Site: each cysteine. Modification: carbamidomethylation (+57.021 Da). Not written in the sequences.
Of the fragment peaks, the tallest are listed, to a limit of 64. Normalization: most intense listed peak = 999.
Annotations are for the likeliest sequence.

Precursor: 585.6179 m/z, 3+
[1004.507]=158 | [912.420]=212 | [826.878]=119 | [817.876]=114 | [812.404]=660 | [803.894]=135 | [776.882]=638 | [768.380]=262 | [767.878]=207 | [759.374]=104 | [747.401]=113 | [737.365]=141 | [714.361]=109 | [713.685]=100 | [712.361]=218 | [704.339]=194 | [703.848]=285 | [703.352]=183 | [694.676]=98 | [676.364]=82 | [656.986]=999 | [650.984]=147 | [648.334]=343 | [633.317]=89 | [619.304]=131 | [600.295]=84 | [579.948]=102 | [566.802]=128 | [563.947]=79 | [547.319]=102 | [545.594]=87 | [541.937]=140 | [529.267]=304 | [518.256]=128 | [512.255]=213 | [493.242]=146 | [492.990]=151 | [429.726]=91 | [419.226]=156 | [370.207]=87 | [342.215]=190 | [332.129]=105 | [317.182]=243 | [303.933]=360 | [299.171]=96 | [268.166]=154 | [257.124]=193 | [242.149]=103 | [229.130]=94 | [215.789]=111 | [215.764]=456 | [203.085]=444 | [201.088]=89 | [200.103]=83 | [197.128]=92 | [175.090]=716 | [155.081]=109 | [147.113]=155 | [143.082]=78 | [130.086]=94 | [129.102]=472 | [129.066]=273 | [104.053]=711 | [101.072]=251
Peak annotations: 101.07 = immonium Q, 104.05 = immonium M, 129.10 = y1-H2O+, 130.09 = y1-NH3+, 147.11 = y1+, 175.09 = a2+, 200.10 = QA internal, 201.09 = AE internal, 203.09 = b2+, 332.13 = b3+, 419.23 = y4+, 429.73 = y8-NH3++, 518.26 = y13+++, 541.94 = y14+++, 547.32 = y5+, 566.80 = y10++, 579.95 = p-NH3+++, 648.33 = y11++, 676.36 = y6+, 703.35 = y12-H2O++, 703.85 = y12-NH3++, 712.36 = y12++, 747.40 = y7+, 767.88 = y13-H2O++, 768.38 = y13-NH3++, 776.88 = y13++, 803.89 = y14-NH3++, 812.40 = y14++, 1004.51 = y9+
Leading candidate: MAEQYKEQAEKGNTK [99%]
Elemental formula: C73H119N21O27S
Monoisotopic mass: 1753.8305 Da
Mass error: +0.8 ppm
Share of listed intensity explained: 54%
Backbone bonds with an ion: 11 of 14
Source protein: Myosin-11 (Myh11, O08638)
Position in protein: 1864-1878
Protein's organism: Mus musculus
Observed mass: 1753.832 Da
Residues whose order the peaks leave open: E7-Q8, G12-T14

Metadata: Species sampled: Mus musculus. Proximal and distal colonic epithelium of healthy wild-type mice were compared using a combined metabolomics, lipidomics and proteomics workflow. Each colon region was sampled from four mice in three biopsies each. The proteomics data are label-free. The proteins were cleaved with trypsin. Peptides were fragmented with HCD and the spectra were recorded on Q Exactive HF-X.